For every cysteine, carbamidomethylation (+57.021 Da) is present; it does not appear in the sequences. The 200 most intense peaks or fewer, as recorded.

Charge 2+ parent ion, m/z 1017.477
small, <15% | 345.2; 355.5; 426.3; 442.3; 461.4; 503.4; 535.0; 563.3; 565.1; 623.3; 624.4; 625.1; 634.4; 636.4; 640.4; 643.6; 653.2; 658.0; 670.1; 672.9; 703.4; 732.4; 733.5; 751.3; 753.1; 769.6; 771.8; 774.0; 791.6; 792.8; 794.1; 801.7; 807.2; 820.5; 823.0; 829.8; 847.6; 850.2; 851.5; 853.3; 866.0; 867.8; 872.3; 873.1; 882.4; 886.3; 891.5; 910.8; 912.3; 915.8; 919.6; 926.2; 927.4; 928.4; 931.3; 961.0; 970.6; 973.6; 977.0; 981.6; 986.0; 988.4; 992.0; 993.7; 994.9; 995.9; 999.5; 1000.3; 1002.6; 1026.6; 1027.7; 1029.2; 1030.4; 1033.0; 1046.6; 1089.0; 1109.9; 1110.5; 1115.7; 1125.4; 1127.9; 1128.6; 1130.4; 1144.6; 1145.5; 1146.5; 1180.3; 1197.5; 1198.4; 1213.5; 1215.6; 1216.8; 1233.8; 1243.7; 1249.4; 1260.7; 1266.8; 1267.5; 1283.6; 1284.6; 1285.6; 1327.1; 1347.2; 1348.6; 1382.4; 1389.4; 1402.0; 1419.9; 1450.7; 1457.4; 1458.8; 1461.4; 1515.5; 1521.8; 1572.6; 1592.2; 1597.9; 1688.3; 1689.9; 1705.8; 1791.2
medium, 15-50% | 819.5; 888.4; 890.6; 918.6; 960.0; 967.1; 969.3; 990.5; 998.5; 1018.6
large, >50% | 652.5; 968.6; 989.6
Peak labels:
652.5  y(6)
819.5  y(7) +S(+79.97)
890.6  y(8) +A
989.6  y(9) +V
1260.7  y(12) +DGV
1144.6  b(11)
1215.6  b(12) +A
1689.9  b(16)
634.4  y(6)-H2O
1243.7  y(12)-NH3
847.6  y(17)-H3PO4++
912.3  y(18)-H3PO4++
426.3  b(4)-H2O
1284.6  b(13)-H3PO4
968.6  p-H3PO4++
820.5  y(7) 13C
990.5  y(9) 13C
1145.5  b(11) 13C
1285.6  b(13)-H3PO4 13C
Candidates, best first:
- LESNENSDGVVAS(+79.97)PPLPTK (confidence 99%)
Mods: phosphorylation on S13; Molecular formula: C83H137N22O35P; Calculated monoisotopic mass: 2032.9354 Da; Bond coverage: 6 of 18; Observed mass: 2032.939 Da; Stretches of unproven order: L1-S7, D8-V10, P14-L16, P17-K19

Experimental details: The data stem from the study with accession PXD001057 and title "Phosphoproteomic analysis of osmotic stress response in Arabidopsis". Source species: Arabidopsis thaliana. The study identifies Arabidopsis proteins whose phosphorylation changes quickly after hyperosmotic stress (5 min of 0.3 M mannitol). Discovery runs used reciprocal 15N metabolic labeling, each run mixing a treated and a control sample. SCX fractions of the soluble fraction were TiO2-enriched and analysed on an LTQ Orbitrap; targeted SRM validation was done separately. Recorded for this sample: strain: Columbia-0; genotype: wild type; time: 10 d growth, 5 min treatment; medium: modified Murashige and Skoog liquid medium with 1% sucrose; extract: soluble fraction, phosphopeptides enriched by TiO2; fraction: SCX fraction 5. Spectrometer: LTQ Orbitrap. Fragment tolerance: 0.5 m/z.